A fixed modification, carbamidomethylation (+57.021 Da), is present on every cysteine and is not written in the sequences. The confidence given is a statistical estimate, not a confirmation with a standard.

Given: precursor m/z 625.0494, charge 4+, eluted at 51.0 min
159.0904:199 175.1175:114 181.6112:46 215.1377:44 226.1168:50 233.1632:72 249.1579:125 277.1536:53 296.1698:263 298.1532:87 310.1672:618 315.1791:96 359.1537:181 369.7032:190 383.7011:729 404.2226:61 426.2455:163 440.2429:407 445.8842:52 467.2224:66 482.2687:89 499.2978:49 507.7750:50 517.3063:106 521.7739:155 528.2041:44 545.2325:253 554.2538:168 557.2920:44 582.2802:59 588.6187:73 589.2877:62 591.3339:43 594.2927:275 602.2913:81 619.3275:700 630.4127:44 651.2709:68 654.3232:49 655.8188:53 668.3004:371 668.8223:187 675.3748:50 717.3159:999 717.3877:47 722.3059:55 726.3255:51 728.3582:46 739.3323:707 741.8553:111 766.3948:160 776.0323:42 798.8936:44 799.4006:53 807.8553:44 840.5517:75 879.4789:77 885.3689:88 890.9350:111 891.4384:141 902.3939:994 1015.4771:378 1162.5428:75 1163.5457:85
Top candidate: TAWKDDPREVHFLYANSYER, 99%
PTMs: none
Formula: C113H161N31O34
Mass error: -5.5 ppm
Cleavages seen: 10 of 19
Order not shown by the fragments: T1-D5, P7-H11, Y18-E19
Peak assignments:
159.0904 199 immonium W
175.1175 114 y1
181.6112 46 unassigned
215.1377 44 unassigned
226.1168 50 unassigned
233.1632 72 unassigned
249.1579 125 int LY-CO
277.1536 53 int LY
296.1698 263 unassigned
298.1532 87 unassigned
310.1672 618 unassigned
315.1791 96 int WK
359.1537 181 int KDD
369.7032 190 unassigned
383.7011 729 unassigned
404.2226 61 unassigned
426.2455 163 unassigned
440.2429 407 unassigned
445.8842 52 b11+++
467.2224 66 y3
482.2687 89 int PREV
499.2978 49 unassigned
507.7750 50 unassigned
517.3063 106 unassigned
521.7739 155 unassigned
528.2041 44 unassigned
545.2325 253 int WKDD
554.2538 168 y4
557.2920 44 unassigned
582.2802 59 unassigned
588.6187 73 unassigned
589.2877 62 unassigned
591.3339 43 unassigned
594.2927 275 y14+++
602.2913 81 b5
619.3275 700 int PREVH
630.4127 44 unassigned
651.2709 68 y5-NH3
654.3232 49 unassigned
655.8188 53 unassigned
668.3004 371 y5
668.8223 187 unassigned
675.3748 50 unassigned
717.3159 999 b6
717.3877 47 unassigned
722.3059 55 y6-NH3
726.3255 51 unassigned
728.3582 46 unassigned
739.3323 707 y6
741.8553 111 b12++
766.3948 160 int PREVHF
776.0323 42 unassigned
798.8936 44 unassigned
799.4006 53 unassigned
807.8553 44 unassigned
840.5517 75 unassigned
879.4789 77 unassigned
885.3689 88 y7-NH3
890.9350 111 y14++
891.4384 141 y14++ isotope
902.3939 994 y7
1015.4771 378 y8
1162.5428 75 y9
1163.5457 85 y9 isotope

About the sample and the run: Digested with trypsin. How were the spectra acquired? On Orbitrap Fusion Lumos, using HCD.